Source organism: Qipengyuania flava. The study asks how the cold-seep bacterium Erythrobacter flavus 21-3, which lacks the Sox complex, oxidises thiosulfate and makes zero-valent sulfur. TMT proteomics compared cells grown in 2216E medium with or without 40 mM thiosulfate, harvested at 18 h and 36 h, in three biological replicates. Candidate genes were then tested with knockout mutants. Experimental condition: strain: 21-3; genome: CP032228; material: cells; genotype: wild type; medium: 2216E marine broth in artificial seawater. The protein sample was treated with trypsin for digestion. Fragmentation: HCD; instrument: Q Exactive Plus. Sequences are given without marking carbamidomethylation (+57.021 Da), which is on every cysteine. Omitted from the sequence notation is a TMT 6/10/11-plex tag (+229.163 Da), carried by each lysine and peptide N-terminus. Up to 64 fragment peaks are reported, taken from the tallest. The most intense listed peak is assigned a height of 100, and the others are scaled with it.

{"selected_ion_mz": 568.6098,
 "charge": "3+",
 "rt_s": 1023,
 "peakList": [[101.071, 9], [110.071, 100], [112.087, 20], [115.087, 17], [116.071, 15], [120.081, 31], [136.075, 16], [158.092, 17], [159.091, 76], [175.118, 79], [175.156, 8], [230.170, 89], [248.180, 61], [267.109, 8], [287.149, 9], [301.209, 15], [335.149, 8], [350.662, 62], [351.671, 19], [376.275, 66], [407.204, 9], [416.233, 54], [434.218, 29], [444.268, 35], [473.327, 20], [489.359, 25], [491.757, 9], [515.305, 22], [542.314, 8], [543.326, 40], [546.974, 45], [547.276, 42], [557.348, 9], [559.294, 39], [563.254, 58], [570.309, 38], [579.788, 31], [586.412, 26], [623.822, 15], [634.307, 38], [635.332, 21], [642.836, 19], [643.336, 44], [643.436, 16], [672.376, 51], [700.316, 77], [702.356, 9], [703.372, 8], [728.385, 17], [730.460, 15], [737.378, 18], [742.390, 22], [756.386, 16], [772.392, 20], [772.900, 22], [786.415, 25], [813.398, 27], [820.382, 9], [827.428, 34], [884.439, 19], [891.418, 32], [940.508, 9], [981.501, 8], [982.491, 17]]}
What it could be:
1. AM(+15.99)GEWALHEVCR	confident
Modifications: oxidation on M2
Backbone bonds with an ion: 9 of 11
Measured neutral mass: 1702.808 Da
Order taken from the database: M2-E4
Matched peaks: {"110.071": "Imm-H", "230.170": "tag ion", "175.118": "y1", "700.316": "y5", "159.091": "Imm-W", "350.662": "y5++", "563.254": "y4", "547.276": "precursor-CH4SO+++", "570.309": "b4-CH4SO", "634.307": "b4", "827.428": "b6-CH4SO", "891.418": "b6", "434.218": "y3", "813.398": "y6", "112.087": "Imm-R-NH3", "884.439": "y7", "158.092": "y1-NH3", "756.386": "b5-CH4SO", "301.209": "b1", "940.508": "b7-CH4SO", "407.204": "y6++", "820.382": "b5", "335.149": "y2"}